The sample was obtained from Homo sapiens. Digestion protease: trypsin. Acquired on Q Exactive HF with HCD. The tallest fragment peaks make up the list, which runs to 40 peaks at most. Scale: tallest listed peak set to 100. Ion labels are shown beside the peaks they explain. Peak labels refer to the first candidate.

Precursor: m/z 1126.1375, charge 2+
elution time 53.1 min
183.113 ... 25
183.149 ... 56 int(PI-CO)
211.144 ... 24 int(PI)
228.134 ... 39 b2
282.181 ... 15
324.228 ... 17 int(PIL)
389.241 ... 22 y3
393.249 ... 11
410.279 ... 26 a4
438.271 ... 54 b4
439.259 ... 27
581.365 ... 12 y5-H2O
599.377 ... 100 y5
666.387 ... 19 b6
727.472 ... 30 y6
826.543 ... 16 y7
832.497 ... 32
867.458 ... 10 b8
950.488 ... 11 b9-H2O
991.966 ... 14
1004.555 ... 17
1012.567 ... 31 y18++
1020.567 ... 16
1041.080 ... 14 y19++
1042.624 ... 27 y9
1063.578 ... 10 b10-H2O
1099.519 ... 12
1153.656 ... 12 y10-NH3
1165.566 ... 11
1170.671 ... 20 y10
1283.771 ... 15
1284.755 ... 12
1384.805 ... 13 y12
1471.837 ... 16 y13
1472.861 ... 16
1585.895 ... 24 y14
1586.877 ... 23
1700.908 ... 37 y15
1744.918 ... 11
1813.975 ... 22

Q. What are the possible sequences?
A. [Carbamidomethyl]-IGPILDNSTLQSEVKPILEK, 0.90